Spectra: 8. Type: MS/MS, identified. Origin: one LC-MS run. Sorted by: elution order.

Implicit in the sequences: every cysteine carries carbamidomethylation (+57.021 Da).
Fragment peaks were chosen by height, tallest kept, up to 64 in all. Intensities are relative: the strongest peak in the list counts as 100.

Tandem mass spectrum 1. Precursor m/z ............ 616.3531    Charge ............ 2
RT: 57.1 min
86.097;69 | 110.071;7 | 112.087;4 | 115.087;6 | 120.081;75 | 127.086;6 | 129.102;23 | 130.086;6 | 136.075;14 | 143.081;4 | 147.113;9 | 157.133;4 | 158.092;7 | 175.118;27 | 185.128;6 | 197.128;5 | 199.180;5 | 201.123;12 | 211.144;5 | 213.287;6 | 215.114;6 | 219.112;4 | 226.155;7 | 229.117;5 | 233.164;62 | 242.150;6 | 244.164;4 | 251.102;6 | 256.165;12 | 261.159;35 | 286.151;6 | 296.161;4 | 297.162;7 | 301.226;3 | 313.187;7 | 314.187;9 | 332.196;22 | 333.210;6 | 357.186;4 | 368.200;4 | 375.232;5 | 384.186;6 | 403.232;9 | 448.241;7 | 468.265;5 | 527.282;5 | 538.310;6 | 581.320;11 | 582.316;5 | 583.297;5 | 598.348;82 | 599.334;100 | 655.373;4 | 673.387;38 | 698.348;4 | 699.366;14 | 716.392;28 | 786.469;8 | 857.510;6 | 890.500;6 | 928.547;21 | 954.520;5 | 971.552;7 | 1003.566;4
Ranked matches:
* FLAALPK[+43.0058]DSVK	very likely, 90%
Calculated monoisotopic mass: 1230.6972 Da | Bond coverage: 7 of 10 | Taxon: Dreissena polymorpha
Peaks accounted for:
86.097;69 (L/I immonium) | 110.071;7 (none) | 112.087;4 (none) | 115.087;6 (none) | 120.081;75 (F immonium) | 127.086;6 (none) | 129.102;23 (y1-H2O) | 130.086;6 (y1-NH3) | 136.075;14 (none) | 143.081;4 (none) | 147.113;9 (y1) | 157.133;4 (none) | 158.092;7 (none) | 175.118;27 (none) | 185.128;6 (none) | 197.128;5 (none) | 199.180;5 (none) | 201.123;12 (none) | 211.144;5 (none) | 213.287;6 (none) | 215.114;6 (none) | 219.112;4 (none) | 226.155;7 (none) | 229.117;5 (none) | 233.164;62 (a2) | 242.150;6 (none) | 244.164;4 (none) | 251.102;6 (none) | 256.165;12 (int. LAA) | 261.159;35 (b2) | 286.151;6 (none) | 296.161;4 (none) | 297.162;7 (none) | 301.226;3 (none) | 313.187;7 (none) | 314.187;9 (b3-H2O) | 332.196;22 (b3) | 333.210;6 (y3) | 357.186;4 (none) | 368.200;4 (none) | 375.232;5 (none) | 384.186;6 (int. PK[+43.0058]D) | 403.232;9 (b4) | 448.241;7 (y4) | 468.265;5 (none) | 527.282;5 (none) | 538.310;6 (none) | 581.320;11 (none) | 582.316;5 (none) | 583.297;5 (none) | 598.348;82 (none) | 599.334;100 (none) | 655.373;4 (none) | 673.387;38 (none) | 698.348;4 (none) | 699.366;14 (y6-NH3) | 716.392;28 (y6) | 786.469;8 (none) | 857.510;6 (none) | 890.500;6 (none) | 928.547;21 (none) | 954.520;5 (y9-NH3) | 971.552;7 (y9) | 1003.566;4 (none)

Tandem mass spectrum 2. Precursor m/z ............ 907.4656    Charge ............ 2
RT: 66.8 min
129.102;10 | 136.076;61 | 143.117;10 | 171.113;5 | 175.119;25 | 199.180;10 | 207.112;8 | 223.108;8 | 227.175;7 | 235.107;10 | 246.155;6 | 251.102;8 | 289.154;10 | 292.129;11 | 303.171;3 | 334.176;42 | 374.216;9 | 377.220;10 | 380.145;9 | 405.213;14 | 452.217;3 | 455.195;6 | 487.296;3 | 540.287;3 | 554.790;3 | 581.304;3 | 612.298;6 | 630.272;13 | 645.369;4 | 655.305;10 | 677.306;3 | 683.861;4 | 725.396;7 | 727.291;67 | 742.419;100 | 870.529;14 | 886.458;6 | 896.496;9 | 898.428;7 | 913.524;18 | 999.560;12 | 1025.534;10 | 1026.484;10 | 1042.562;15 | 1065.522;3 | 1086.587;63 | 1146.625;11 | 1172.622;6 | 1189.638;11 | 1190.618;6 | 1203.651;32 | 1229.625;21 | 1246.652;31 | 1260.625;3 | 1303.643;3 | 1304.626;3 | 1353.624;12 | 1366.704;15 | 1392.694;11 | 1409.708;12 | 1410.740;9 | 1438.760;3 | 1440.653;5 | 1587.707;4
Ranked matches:
* GIYAYGFEK[+43.0058]PSAIQAR	very likely, 90%
Calculated monoisotopic mass: 1812.9159 Da | Bond coverage: 13 of 15 | Taxon: Dreissena polymorpha
Peaks accounted for:
129.102;10 (none) | 136.076;61 (Y immonium) | 143.117;10 (a2) | 171.113;5 (b2) | 175.119;25 (y1) | 199.180;10 (none) | 207.112;8 (int. YA-CO) | 223.108;8 (none) | 227.175;7 (none) | 235.107;10 (int. YA) | 246.155;6 (y2) | 251.102;8 (none) | 289.154;10 (none) | 292.129;11 (int. AYG) | 303.171;3 (none) | 334.176;42 (b3) | 374.216;9 (y3) | 377.220;10 (a4) | 380.145;9 (none) | 405.213;14 (b4) | 452.217;3 (none) | 455.195;6 (int. YAYG) | 487.296;3 (y4) | 540.287;3 (none) | 554.790;3 (none) | 581.304;3 (none) | 612.298;6 (none) | 630.272;13 (none) | 645.369;4 (y6) | 655.305;10 (b12-H2O^2) | 677.306;3 (none) | 683.861;4 (none) | 725.396;7 (y7-NH3) | 727.291;67 (none) | 742.419;100 (y7) | 870.529;14 (none) | 886.458;6 (none) | 896.496;9 (y8-NH3) | 898.428;7 (none) | 913.524;18 (y8) | 999.560;12 (none) | 1025.534;10 (y9-NH3) | 1026.484;10 (none) | 1042.562;15 (y9) | 1065.522;3 (none) | 1086.587;63 (none) | 1146.625;11 (none) | 1172.622;6 (y10-NH3) | 1189.638;11 (y10) | 1190.618;6 (none) | 1203.651;32 (none) | 1229.625;21 (y11-NH3) | 1246.652;31 (y11) | 1260.625;3 (none) | 1303.643;3 (none) | 1304.626;3 (none) | 1353.624;12 (none) | 1366.704;15 (none) | 1392.694;11 (y12-NH3) | 1409.708;12 (y12) | 1410.740;9 (none) | 1438.760;3 (none) | 1440.653;5 (none) | 1587.707;4 (none)

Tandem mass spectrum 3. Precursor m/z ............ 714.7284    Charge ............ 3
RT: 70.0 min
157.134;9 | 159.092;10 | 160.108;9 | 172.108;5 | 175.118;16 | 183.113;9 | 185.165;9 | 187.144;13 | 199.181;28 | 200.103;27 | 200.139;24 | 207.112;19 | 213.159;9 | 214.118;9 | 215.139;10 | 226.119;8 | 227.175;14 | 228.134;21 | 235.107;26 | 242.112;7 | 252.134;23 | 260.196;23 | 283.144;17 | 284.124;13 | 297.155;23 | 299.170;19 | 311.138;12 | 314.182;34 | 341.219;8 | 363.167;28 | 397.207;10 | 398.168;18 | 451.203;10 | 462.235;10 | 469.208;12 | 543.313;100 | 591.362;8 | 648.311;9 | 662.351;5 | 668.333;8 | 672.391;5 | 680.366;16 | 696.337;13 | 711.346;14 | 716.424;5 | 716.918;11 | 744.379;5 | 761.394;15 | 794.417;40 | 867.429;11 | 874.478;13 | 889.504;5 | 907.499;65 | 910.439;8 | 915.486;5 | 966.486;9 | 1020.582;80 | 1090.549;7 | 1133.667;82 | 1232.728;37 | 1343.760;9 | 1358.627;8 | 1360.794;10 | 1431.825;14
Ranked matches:
* AAK[+43.0058]SFYAQVIILNHPGEIK	very likely, 90%
Calculated monoisotopic mass: 2141.1633 Da | Bond coverage: 11 of 18
Peaks accounted for:
157.134;9 (none) | 159.092;10 (none) | 160.108;9 (none) | 172.108;5 (int. AQ-CO) | 175.118;16 (none) | 183.113;9 (none) | 185.165;9 (int. VI-CO) | 187.144;13 (none) | 199.181;28 (int. II-CO) | 200.103;27 (int. AQ) | 200.139;24 (int. QV-CO) | 207.112;19 (int. SF-CO) | 213.159;9 (int. VI) | 214.118;9 (none) | 215.139;10 (none) | 226.119;8 (none) | 227.175;14 (int. II) | 228.134;21 (int. QV) | 235.107;26 (int. SF) | 242.112;7 (none) | 252.134;23 (none) | 260.196;23 (y2) | 283.144;17 (int. FY-CO) | 284.124;13 (int. PGE) | 297.155;23 (b3-NH3) | 299.170;19 (int. AQV) | 311.138;12 (int. FY) | 314.182;34 (b3) | 341.219;8 (int. QVI) | 363.167;28 (int. YAQ) | 397.207;10 (int. PGEI) | 398.168;18 (int. SFY) | 451.203;10 (none) | 462.235;10 (int. YAQV) | 469.208;12 (int. SFYA) | 543.313;100 (y5) | 591.362;8 (none) | 648.311;9 (none) | 662.351;5 (none) | 668.333;8 (none) | 672.391;5 (y12-NH3^2) | 680.366;16 (y6) | 696.337;13 (none) | 711.346;14 (b6) | 716.424;5 (y13^2) | 716.918;11 (none) | 744.379;5 (none) | 761.394;15 (none) | 794.417;40 (y7) | 867.429;11 (none) | 874.478;13 (none) | 889.504;5 (none) | 907.499;65 (y8) | 910.439;8 (b8) | 915.486;5 (none) | 966.486;9 (none) | 1020.582;80 (y9) | 1090.549;7 (none) | 1133.667;82 (y10) | 1232.728;37 (y11) | 1343.760;9 (y12-NH3) | 1358.627;8 (none) | 1360.794;10 (y12) | 1431.825;14 (y13)

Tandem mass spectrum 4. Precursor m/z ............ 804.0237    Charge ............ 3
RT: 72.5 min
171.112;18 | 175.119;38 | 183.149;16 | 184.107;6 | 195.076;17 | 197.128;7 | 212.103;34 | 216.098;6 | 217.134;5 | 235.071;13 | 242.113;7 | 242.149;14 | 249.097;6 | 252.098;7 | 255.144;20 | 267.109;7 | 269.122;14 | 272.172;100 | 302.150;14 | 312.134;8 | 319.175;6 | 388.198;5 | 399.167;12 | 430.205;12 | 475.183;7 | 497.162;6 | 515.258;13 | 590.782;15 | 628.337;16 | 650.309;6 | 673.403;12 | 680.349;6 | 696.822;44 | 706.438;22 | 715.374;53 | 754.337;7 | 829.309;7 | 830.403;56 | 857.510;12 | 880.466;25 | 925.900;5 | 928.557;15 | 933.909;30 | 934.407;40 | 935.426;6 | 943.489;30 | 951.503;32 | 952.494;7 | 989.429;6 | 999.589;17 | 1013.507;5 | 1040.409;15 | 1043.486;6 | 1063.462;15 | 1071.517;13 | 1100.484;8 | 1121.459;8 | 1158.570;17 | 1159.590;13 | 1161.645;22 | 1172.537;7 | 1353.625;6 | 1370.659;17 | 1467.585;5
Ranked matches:
* NPGFQPFDDPDSQIDSLNEPR with a sodium ion in place of a proton (+21.982 Da); the site is not settled	very likely, 90%
Taxon: Dreissena polymorpha
Peaks accounted for:
171.112;18 (none) | 175.119;38 (y1) | 183.149;16 (none) | 184.107;6 (a2) | 195.076;17 (b2-NH3) | 197.128;7 (none) | 212.103;34 (b2) | 216.098;6 (int. SQ) | 217.134;5 (none) | 235.071;13 (int. D[+21.9819]P) | 242.113;7 (none) | 242.149;14 (int. QI) | 249.097;6 (none) | 252.098;7 (b3-NH3) | 255.144;20 (y2-NH3) | 267.109;7 (none) | 269.122;14 (b3) | 272.172;100 (y2) | 302.150;14 (int. PGF) | 312.134;8 (none) | 319.175;6 (none) | 388.198;5 (none) | 399.167;12 (b4-NH3) | 430.205;12 (none) | 475.183;7 (none) | 497.162;6 (int. PFDD[+21.9819]) | 515.258;13 (y4) | 590.782;15 (none) | 628.337;16 (y5) | 650.309;6 (none) | 673.403;12 (none) | 680.349;6 (none) | 696.822;44 (none) | 706.438;22 (none) | 715.374;53 (y6) | 754.337;7 (y13^2) | 829.309;7 (none) | 830.403;56 (y7) | 857.510;12 (none) | 880.466;25 (none) | 925.900;5 (none) | 928.557;15 (none) | 933.909;30 (y16^2) | 934.407;40 (y16^2+i) | 935.426;6 (none) | 943.489;30 (y8) | 951.503;32 (none) | 952.494;7 (none) | 989.429;6 (y17-NH3^2) | 999.589;17 (none) | 1013.507;5 (none) | 1040.409;15 (b9) | 1043.486;6 (none) | 1063.462;15 (none) | 1071.517;13 (none) | 1100.484;8 (none) | 1121.459;8 (none) | 1158.570;17 (y10) | 1159.590;13 (none) | 1161.645;22 (none) | 1172.537;7 (none) | 1353.625;6 (y12-NH3) | 1370.659;17 (y12) | 1467.585;5 (b13)

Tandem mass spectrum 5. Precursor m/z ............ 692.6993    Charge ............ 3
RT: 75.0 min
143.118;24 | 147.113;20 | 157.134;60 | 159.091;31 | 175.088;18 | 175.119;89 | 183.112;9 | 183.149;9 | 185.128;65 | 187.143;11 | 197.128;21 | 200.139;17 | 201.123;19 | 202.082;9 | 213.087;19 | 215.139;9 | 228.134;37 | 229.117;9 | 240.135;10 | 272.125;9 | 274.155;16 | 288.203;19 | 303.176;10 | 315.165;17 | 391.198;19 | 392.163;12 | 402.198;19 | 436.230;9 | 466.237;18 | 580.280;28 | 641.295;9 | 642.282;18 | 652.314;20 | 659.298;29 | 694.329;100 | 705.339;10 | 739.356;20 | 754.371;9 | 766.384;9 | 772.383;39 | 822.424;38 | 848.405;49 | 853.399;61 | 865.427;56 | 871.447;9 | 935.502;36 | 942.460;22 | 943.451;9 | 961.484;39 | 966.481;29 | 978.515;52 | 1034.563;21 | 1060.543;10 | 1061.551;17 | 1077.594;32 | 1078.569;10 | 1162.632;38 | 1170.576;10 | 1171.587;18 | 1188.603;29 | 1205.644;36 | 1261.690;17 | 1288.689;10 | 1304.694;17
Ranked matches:
* LAADSSNIVQVIK[+43.0058]NNYQR	very likely, 90%
Calculated monoisotopic mass: 2075.0760 Da | Bond coverage: 12 of 17 | Taxon: Dreissena polymorpha
Peaks accounted for:
143.118;24 (none) | 147.113;20 (none) | 157.134;60 (a2) | 159.091;31 (none) | 175.088;18 (none) | 175.119;89 (y1) | 183.112;9 (none) | 183.149;9 (none) | 185.128;65 (b2) | 187.143;11 (none) | 197.128;21 (none) | 200.139;17 (int. NI-CO) | 201.123;19 (none) | 202.082;9 (int. SN) | 213.087;19 (none) | 215.139;9 (none) | 228.134;37 (int. NI) | 229.117;9 (none) | 240.135;10 (none) | 272.125;9 (none) | 274.155;16 (none) | 288.203;19 (none) | 303.176;10 (y2) | 315.165;17 (int. SNI) | 391.198;19 (none) | 392.163;12 (none) | 402.198;19 (int. SSNI) | 436.230;9 (none) | 466.237;18 (y3) | 580.280;28 (y4) | 641.295;9 (b7-H2O) | 642.282;18 (b7-NH3) | 652.314;20 (none) | 659.298;29 (b7) | 694.329;100 (y5) | 705.339;10 (none) | 739.356;20 (none) | 754.371;9 (b8-H2O) | 766.384;9 (none) | 772.383;39 (b8) | 822.424;38 (none) | 848.405;49 (y6-NH3) | 853.399;61 (none) | 865.427;56 (y6) | 871.447;9 (b9) | 935.502;36 (none) | 942.460;22 (none) | 943.451;9 (none) | 961.484;39 (y7-NH3) | 966.481;29 (none) | 978.515;52 (y7) | 1034.563;21 (none) | 1060.543;10 (y8-NH3) | 1061.551;17 (none) | 1077.594;32 (y8) | 1078.569;10 (none) | 1162.632;38 (none) | 1170.576;10 (none) | 1171.587;18 (none) | 1188.603;29 (y9-NH3) | 1205.644;36 (y9) | 1261.690;17 (none) | 1288.689;10 (none) | 1304.694;17 (y10)

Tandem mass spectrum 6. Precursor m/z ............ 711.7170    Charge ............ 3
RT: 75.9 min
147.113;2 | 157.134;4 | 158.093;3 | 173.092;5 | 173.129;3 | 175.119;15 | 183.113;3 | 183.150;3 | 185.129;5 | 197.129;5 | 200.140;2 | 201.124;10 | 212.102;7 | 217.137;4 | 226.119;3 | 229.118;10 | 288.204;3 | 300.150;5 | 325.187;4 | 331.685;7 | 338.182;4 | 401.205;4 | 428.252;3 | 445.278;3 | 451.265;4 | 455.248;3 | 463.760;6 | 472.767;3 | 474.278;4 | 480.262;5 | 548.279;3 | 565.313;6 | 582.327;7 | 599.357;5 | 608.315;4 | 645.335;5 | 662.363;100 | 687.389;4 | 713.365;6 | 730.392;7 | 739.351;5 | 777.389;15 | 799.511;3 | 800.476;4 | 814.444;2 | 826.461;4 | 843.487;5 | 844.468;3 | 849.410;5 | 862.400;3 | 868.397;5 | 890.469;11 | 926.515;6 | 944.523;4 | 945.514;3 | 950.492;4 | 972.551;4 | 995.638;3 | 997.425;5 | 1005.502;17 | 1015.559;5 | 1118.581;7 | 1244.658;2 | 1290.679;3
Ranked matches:
* KAVEK[+43.0058]MITALDLDPNLYR	very likely, 90%
Calculated monoisotopic mass: 2132.1300 Da | Bond coverage: 15 of 17 | Taxon: Dreissena polymorpha
Peaks accounted for:
147.113;2 (none) | 157.134;4 (int. AL-CO) | 158.093;3 (y1-NH3) | 173.092;5 (int. TA) | 173.129;3 (none) | 175.119;15 (y1) | 183.113;3 (b2-NH3) | 183.150;3 (none) | 185.129;5 (int. AL) | 197.129;5 (none) | 200.140;2 (b2) | 201.124;10 (int. VE-CO) | 212.102;7 (int. PN) | 217.137;4 (none) | 226.119;3 (none) | 229.118;10 (int. VE) | 288.204;3 (none) | 300.150;5 (none) | 325.187;4 (int. PNL) | 331.685;7 (y5^2) | 338.182;4 (y2) | 401.205;4 (int. TALD) | 428.252;3 (b4) | 445.278;3 (none) | 451.265;4 (y3) | 455.248;3 (none) | 463.760;6 (b8-H2O^2) | 472.767;3 (b8^2) | 474.278;4 (none) | 480.262;5 (none) | 548.279;3 (y4-NH3) | 565.313;6 (y4) | 582.327;7 (b5-NH3) | 599.357;5 (b5) | 608.315;4 (none) | 645.335;5 (y5-NH3) | 662.363;100 (y5) | 687.389;4 (none) | 713.365;6 (b6-NH3) | 730.392;7 (b6) | 739.351;5 (none) | 777.389;15 (y6) | 799.511;3 (none) | 800.476;4 (none) | 814.444;2 (none) | 826.461;4 (b7-NH3) | 843.487;5 (b7) | 844.468;3 (none) | 849.410;5 (none) | 862.400;3 (none) | 868.397;5 (none) | 890.469;11 (y7) | 926.515;6 (b8-H2O) | 944.523;4 (b8) | 945.514;3 (none) | 950.492;4 (none) | 972.551;4 (none) | 995.638;3 (none) | 997.425;5 (none) | 1005.502;17 (y8) | 1015.559;5 (b9) | 1118.581;7 (y9) | 1244.658;2 (none) | 1290.679;3 (y11)

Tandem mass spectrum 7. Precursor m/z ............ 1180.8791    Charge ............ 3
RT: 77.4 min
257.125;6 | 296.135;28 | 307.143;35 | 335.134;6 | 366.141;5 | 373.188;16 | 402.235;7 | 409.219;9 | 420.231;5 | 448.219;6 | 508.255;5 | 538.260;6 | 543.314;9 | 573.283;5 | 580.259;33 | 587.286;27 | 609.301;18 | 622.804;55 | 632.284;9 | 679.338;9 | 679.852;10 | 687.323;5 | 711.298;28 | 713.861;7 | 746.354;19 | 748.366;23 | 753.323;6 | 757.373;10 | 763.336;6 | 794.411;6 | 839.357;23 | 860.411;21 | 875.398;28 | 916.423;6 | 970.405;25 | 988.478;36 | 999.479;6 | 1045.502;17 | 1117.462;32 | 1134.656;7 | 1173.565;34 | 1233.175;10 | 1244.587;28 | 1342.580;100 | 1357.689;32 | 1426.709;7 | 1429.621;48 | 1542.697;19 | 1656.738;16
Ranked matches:
* TGHIEAHELGQALSSMGYNLSPQFMQMCICK selected as M+2	near certain, 99%
Calculated monoisotopic mass: 3537.5972 Da | Bond coverage: 23 of 30 | Taxon: Dreissena polymorpha
Peaks accounted for:
257.125;6 (int. GQA) | 296.135;28 (b3) | 307.143;35 (y2) | 335.134;6 (int. GYN) | 366.141;5 (none) | 373.188;16 (int. PQF) | 402.235;7 (none) | 409.219;9 (b4) | 420.231;5 (y3) | 448.219;6 (int. GYNL) | 508.255;5 (none) | 538.260;6 (b5) | 543.314;9 (none) | 573.283;5 (none) | 580.259;33 (y4) | 587.286;27 (b11^2) | 609.301;18 (b6) | 622.804;55 (b12^2) | 632.284;9 (int. PQFMQ) | 679.338;9 (b13^2) | 679.852;10 (none) | 687.323;5 (none) | 711.298;28 (y5) | 713.861;7 (b14-H2O^2) | 746.354;19 (b7) | 748.366;23 (none) | 753.323;6 (none) | 757.373;10 (b15-H2O^2) | 763.336;6 (y12-NH3^2) | 794.411;6 (none) | 839.357;23 (y6) | 860.411;21 (b17^2) | 875.398;28 (b8) | 916.423;6 (none) | 970.405;25 (y7) | 988.478;36 (b9) | 999.479;6 (none) | 1045.502;17 (b10) | 1117.462;32 (y8) | 1134.656;7 (none) | 1173.565;34 (b11) | 1233.175;10 (none) | 1244.587;28 (b12) | 1342.580;100 (y10) | 1357.689;32 (b13) | 1426.709;7 (b14-H2O) | 1429.621;48 (y11) | 1542.697;19 (y12) | 1656.738;16 (y13)

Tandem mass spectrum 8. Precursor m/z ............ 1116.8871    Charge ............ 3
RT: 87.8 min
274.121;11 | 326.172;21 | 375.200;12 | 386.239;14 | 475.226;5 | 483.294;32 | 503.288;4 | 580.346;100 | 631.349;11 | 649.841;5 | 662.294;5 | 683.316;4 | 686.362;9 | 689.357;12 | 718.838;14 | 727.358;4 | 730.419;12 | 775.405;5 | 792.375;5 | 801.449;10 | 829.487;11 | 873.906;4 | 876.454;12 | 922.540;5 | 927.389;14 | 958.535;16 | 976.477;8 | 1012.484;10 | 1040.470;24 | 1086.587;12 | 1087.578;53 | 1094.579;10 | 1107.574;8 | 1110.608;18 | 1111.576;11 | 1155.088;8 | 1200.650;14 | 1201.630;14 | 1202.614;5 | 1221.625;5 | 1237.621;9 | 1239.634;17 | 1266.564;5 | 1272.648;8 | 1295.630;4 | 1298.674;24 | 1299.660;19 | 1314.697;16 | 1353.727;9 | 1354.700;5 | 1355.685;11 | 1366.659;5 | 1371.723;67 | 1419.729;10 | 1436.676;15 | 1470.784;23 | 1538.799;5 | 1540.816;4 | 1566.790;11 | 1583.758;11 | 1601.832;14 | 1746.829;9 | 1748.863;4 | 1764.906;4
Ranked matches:
* ILDGEM[+15.9949]DHIPEVAFYMVGNIEEVVQKAER selected as M+1	very likely, 95%
Calculated monoisotopic mass: 3346.6214 Da | Bond coverage: 18 of 28 | Taxon: Dreissena polymorpha
Peaks accounted for:
274.121;11 (none) | 326.172;21 (int. PEV) | 375.200;12 (y3) | 386.239;14 (none) | 475.226;5 (none) | 483.294;32 (none) | 503.288;4 (y4) | 580.346;100 (none) | 631.349;11 (y5) | 649.841;5 (none) | 662.294;5 (none) | 683.316;4 (b12^2) | 686.362;9 (y12^2) | 689.357;12 (none) | 718.838;14 (b13^2) | 727.358;4 (none) | 730.419;12 (y6) | 775.405;5 (none) | 792.375;5 (b14^2) | 801.449;10 (none) | 829.487;11 (y7) | 873.906;4 (b15^2) | 876.454;12 (none) | 922.540;5 (none) | 927.389;14 (b8) | 958.535;16 (y8) | 976.477;8 (b9-CH4SO) | 1012.484;10 (none) | 1040.470;24 (b9) | 1086.587;12 (none) | 1087.578;53 (y9) | 1094.579;10 (none) | 1107.574;8 (none) | 1110.608;18 (none) | 1111.576;11 (none) | 1155.088;8 (none) | 1200.650;14 (y10) | 1201.630;14 (none) | 1202.614;5 (y21-NH3^2) | 1221.625;5 (none) | 1237.621;9 (none) | 1239.634;17 (none) | 1266.564;5 (b11) | 1272.648;8 (none) | 1295.630;4 (none) | 1298.674;24 (none) | 1299.660;19 (none) | 1314.697;16 (y11) | 1353.727;9 (y12-H2O) | 1354.700;5 (y12-NH3) | 1355.685;11 (none) | 1366.659;5 (none) | 1371.723;67 (y12) | 1419.729;10 (none) | 1436.676;15 (b13) | 1470.784;23 (y13) | 1538.799;5 (none) | 1540.816;4 (none) | 1566.790;11 (none) | 1583.758;11 (b14) | 1601.832;14 (y14) | 1746.829;9 (b15) | 1748.863;4 (none) | 1764.906;4 (y15)

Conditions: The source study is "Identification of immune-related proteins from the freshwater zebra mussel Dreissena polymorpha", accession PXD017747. The specimen is from Dreissena polymorpha. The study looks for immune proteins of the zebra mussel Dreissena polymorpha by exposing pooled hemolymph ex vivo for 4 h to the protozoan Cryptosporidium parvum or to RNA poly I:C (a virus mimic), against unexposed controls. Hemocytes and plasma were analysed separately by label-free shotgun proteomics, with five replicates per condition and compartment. The enzyme used for digestion was trypsin. The experiment used Q Exactive HF as its mass spectrometer.